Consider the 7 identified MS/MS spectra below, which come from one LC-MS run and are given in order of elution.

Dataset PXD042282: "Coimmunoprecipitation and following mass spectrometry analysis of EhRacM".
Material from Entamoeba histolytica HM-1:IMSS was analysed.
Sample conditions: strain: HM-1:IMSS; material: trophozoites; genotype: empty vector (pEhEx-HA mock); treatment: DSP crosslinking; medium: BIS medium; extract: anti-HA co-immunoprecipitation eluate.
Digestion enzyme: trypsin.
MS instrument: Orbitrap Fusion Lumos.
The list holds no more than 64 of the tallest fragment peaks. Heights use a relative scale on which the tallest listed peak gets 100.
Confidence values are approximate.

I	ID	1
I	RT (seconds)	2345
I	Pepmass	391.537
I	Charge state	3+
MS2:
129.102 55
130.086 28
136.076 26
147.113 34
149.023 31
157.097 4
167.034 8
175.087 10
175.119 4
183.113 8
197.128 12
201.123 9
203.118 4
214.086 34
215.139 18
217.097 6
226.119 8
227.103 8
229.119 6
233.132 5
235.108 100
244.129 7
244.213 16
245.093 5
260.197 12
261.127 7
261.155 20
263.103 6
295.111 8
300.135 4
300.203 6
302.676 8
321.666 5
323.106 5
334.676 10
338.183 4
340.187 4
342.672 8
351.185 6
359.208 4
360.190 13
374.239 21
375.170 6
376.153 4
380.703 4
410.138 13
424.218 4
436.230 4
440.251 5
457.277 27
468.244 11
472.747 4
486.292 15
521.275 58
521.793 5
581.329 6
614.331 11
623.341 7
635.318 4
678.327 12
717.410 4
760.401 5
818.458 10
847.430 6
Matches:
* LDPSHAELYK	firm
Modifications: none
Calculated monoisotopic mass: 1171.5873 Da
Matched intensity: 23%
Protein's organism: Entamoeba histolytica
Assigned peaks:
y1	147.113
y5	623.341
y6	760.401
y6^2	380.703
y7	847.430
y7^2	424.218
y8^2	472.747
b2	229.119
y1-H2O	129.102
y1-NH3	130.086
a2	201.123
Y immonium	136.076

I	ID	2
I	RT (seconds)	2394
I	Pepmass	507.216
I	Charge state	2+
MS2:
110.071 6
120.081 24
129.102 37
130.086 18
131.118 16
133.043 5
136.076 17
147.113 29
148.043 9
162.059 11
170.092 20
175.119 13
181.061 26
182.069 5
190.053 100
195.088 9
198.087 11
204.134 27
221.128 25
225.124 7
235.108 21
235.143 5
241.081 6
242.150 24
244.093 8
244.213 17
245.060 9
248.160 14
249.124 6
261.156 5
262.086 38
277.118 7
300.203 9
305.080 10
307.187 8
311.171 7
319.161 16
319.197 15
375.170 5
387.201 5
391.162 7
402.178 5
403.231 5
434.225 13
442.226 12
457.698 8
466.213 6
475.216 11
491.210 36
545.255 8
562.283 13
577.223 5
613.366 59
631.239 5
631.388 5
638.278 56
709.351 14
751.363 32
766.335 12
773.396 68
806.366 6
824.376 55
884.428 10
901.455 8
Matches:
* [Acetyl]-M[Oxidation]DFQDATK	firm
Modifications: acetylation on the N-terminus and oxidation on M1
Calculated monoisotopic mass: 1012.4172 Da
Matched intensity: 36%
Protein's organism: Entamoeba histolytica
Assigned peaks:
y1	147.113
y2	248.160
y3	319.197
y4	434.225
y5	562.283
y6	709.351
y7	824.376
b1	190.053
b2	305.080
y1-H2O	129.102
y1-NH3	130.086
y5-NH3	545.255
y7-H2O	806.366
b2-CH4SO	241.081
b5-CH4SO	631.239
a1	162.059
precursor-CH4SO^2	475.216
DFQ internal	391.162
F immonium	120.081

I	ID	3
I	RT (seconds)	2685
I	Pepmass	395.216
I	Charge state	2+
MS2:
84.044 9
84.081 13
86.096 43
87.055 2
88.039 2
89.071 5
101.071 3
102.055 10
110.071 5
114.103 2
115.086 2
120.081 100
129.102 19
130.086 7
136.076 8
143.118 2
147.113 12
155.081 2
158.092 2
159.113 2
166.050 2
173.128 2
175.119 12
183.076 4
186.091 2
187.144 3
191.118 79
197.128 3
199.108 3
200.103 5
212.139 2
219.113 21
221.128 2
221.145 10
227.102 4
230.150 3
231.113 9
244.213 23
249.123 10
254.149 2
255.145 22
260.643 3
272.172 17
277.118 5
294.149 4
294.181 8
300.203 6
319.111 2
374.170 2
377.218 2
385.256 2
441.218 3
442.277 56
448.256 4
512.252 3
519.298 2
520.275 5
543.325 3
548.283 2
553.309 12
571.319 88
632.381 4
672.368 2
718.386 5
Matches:
* AFEGIPR	firm
Modifications: none
Calculated monoisotopic mass: 788.4181 Da
Matched intensity: 69%
Assigned peaks:
y1	175.119
y2	272.172
y3	385.256
y4	442.277
y5	571.319
y6	718.386
b2	219.113
y1-NH3	158.092
y2-NH3	255.145
y5-H2O	553.309
a2	191.118
FE-CO internal	249.123
FE internal	277.118
E-H2O immonium	84.044
L/I immonium	86.096
E immonium	102.055
F immonium	120.081

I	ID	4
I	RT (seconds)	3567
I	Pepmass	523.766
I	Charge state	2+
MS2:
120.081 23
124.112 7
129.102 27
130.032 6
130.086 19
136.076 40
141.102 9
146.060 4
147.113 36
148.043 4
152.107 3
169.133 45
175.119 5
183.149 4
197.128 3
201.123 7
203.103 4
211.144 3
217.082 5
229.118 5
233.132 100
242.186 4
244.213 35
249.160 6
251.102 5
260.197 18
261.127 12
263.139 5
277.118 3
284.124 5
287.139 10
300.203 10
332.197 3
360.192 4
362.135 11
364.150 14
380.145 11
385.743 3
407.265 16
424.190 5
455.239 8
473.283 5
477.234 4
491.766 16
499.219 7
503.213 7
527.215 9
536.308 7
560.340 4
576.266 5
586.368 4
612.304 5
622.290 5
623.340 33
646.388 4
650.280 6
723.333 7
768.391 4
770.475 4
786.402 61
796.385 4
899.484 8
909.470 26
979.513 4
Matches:
* M[Oxidation]IYSEFLK	firm
Modifications: oxidation on M1
Calculated monoisotopic mass: 1045.5154 Da
Matched intensity: 65%
Protein's organism: Entamoeba histolytica
Assigned peaks:
y1	147.113
y2	260.197
y3	407.265
y4	536.308
y5	623.340
y6	786.402
y7	899.484
b2	261.127
b3	424.190
y1-H2O	129.102
y1-NH3	130.086
y2-H2O	242.186
y6-H2O	768.391
b2-CH4SO	197.128
b3-CH4SO	360.192
b5-CH4SO	576.266
b6-CH4SO	723.333
a2	233.132
precursor-CH4SO^2	491.766
SE internal	217.082
YS internal	251.102
EF internal	277.118
YSE-H2O internal	362.135
SEF internal	364.150
YSE internal	380.145
SEFL internal	477.234
YSEF internal	527.215
F immonium	120.081
Y immonium	136.076

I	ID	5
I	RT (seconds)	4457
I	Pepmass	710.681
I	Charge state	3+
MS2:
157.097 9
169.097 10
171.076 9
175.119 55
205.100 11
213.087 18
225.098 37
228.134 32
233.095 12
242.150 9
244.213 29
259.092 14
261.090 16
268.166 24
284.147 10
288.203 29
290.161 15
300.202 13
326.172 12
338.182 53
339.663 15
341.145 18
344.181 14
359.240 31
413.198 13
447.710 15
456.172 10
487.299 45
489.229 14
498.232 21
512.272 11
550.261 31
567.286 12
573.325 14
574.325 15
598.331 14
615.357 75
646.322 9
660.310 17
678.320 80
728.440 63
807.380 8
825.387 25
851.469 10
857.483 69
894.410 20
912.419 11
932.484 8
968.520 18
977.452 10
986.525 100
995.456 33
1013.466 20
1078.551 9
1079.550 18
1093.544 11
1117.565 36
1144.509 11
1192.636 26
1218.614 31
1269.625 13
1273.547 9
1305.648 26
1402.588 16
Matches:
* HSIPDQFSTMEELQQALR	firm
Modifications: none
Calculated monoisotopic mass: 2129.0212 Da
Matched intensity: 76%
Protein's organism: Entamoeba histolytica
Assigned peaks:
y1	175.119
y2	288.203
y3	359.240
y4	487.299
y5	615.357
y6	728.440
y7	857.483
y8	986.525
y9	1117.565
y10	1218.614
y11	1305.648
b2	225.098
b3	338.182
b5	550.261
b6	678.320
b6^2	339.663
b7	825.387
b7^2	413.198
b8	912.419
b9	1013.466
b10	1144.509
b11	1273.547
b12	1402.588
y5-NH3	598.331
y8-H2O	968.520
b6-H2O	660.310
b7-H2O	807.380
b8-H2O	894.410
b8-H2O^2	447.710
b9-H2O	995.456
b9-H2O^2	498.232
TM-CO internal	205.100
PD internal	213.087
TM internal	233.095
LQ internal	242.150
EE internal	259.092
ME internal	261.090
IPD internal	326.172
PDQ internal	341.145

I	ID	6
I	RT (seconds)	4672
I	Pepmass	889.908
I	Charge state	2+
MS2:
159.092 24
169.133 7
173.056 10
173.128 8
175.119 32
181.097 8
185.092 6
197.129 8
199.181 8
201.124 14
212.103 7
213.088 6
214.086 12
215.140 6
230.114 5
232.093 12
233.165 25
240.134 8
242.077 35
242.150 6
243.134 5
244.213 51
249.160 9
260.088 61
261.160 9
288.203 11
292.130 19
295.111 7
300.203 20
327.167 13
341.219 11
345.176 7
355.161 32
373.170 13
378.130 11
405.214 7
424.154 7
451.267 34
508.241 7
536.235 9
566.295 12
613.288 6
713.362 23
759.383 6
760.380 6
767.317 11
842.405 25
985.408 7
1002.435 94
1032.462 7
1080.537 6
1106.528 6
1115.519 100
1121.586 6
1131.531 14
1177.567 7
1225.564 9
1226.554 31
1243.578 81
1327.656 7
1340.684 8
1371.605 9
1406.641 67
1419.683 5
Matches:
* DGSLYQLC[Carbamidomethyl]EFDYIR	firm
Modifications: carbamidomethylation on C8
Calculated monoisotopic mass: 1777.7981 Da
Matched intensity: 68%
Protein's organism: Entamoeba histolytica
Assigned peaks:
y1	175.119
y2	288.203
y3	451.267
y4	566.295
y5	713.362
y6	842.405
y7	1002.435
y8	1115.519
y9	1243.578
y10	1406.641
b2	173.056
b3	260.088
b4	373.170
b5	536.235
y7-NH3	985.408
y9-H2O	1225.564
y9-NH3	1226.554
y9-H2O^2	613.288
b3-H2O	242.077
b4-H2O	355.161
a3	232.093
a4	345.176
a5	508.241
SL-CO internal	173.128
SL internal	201.124
QL internal	242.150
YQ internal	292.130
LYQ internal	405.214

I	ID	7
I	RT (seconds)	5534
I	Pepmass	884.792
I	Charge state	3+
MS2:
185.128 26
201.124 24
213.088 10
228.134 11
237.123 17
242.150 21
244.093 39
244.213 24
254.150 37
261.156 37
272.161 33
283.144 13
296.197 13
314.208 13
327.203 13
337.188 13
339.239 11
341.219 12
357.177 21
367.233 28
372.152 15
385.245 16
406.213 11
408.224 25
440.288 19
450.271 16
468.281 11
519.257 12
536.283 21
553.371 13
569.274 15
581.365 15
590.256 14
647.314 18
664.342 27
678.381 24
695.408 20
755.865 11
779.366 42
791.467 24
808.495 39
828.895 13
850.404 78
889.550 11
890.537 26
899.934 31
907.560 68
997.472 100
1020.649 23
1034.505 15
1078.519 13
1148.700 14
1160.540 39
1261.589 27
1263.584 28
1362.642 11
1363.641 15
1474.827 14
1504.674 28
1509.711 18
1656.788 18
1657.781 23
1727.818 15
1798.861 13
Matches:
* IGPSILNLVIQGGETYFADQQFNK	firm
Modifications: none
Calculated monoisotopic mass: 2651.3595 Da
Matched intensity: 67%
Protein's organism: Entamoeba histolytica
Assigned peaks:
y2	261.156
y3	408.224
y4	536.283
y5	664.342
y6	779.366
y7	850.404
y8	997.472
y9	1160.540
y10	1261.589
y13	1504.674
b5	468.281
b6	581.365
b7	695.408
b8	808.495
b9	907.560
b10	1020.649
b11	1148.700
y4-NH3	519.257
y5-NH3	647.314
y15-H2O	1727.818
b4-H2O	337.188
b5-H2O	450.271
b7-NH3	678.381
b8-NH3	791.467
b9-H2O	889.550
b9-NH3	890.537
b15-H2O	1474.827
a5	440.288
a6	553.371
SI internal	201.124
LN internal	228.134
IQ internal	242.150
DQ internal	244.093
SIL-H2O internal	296.197
SIL internal	314.208
NLV internal	327.203
ILN internal	341.219
DQQ internal	372.152